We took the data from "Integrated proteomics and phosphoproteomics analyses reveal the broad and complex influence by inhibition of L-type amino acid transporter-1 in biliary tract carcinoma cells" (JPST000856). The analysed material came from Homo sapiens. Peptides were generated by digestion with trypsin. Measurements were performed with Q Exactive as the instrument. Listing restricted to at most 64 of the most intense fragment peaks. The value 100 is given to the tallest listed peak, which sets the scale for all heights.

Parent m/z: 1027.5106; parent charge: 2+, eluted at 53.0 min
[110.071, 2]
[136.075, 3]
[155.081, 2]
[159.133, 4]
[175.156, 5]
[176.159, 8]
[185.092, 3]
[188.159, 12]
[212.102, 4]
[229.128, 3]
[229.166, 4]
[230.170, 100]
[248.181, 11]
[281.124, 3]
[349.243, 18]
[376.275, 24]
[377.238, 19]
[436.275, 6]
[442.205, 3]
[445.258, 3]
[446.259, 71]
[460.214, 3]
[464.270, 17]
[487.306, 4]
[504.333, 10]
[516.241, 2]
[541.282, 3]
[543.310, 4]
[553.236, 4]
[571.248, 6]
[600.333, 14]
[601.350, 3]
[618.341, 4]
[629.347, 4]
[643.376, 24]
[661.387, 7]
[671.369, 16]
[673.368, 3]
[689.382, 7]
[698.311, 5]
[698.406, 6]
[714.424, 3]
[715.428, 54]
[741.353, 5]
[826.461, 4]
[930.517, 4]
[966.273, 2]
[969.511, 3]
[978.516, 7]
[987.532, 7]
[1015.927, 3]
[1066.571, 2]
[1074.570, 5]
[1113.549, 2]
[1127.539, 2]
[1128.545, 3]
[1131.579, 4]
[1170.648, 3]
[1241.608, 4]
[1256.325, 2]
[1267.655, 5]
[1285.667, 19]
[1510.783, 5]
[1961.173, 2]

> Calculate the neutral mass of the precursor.
Applying (m/z − 1.00728) × 2 yields 2053.007 Da.

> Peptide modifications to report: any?
Yes, it bears a TMT 6/10/11-plex tag on the N-terminus, phosphorylation on S2 and a TMT 6/10/11-plex tag on K16.

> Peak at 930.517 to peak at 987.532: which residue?
Peak-to-peak difference 57.015; matches glycine (G), residue mass 57.021.

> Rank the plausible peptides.
1. [TMT6plex]-FS[Phospho]PGAPGGSGSQPNQK[TMT6plex] (confidence 99%)

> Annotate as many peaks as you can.
376.275 [y1]; 504.333 [y2]; 715.428 [y4]; 930.517 [y6]; 987.532 [y7]; 1074.570 [y8]; 1285.667 [y11]; 1510.783 [y14]; 377.238 [b1]; 698.311 [b4]; 487.306 [y2-NH3]; 601.350 [y3-NH3]; 698.406 [y4-NH3]; 826.461 [y5-NH3]; 1267.655 [y11-H2O]; 446.259 [b2-H3PO4]; 543.310 [b3-H3PO4]; 600.333 [b4-H3PO4]; 671.369 [b5-H3PO4]; 1113.549 [b11-H3PO4]; 1241.608 [b12-H3PO4]; 349.243 [a1]; 516.241 [a2]; 978.516 [prec-H3PO4 2+]; 155.081 [internal-PG]; 212.102 [internal-PN]; 230.170 [whole tag]

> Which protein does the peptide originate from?
Zyxin (ZYX, Q15942), residues 280 to 295.

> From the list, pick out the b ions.
b1 and b4.

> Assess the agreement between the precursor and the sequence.
Error in ppm: +1.5 (calculated m/z 1027.5091).

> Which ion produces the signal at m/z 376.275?
Ion: y1. m/z: 376.275. Corresponds to the last residue (K), charge 1+.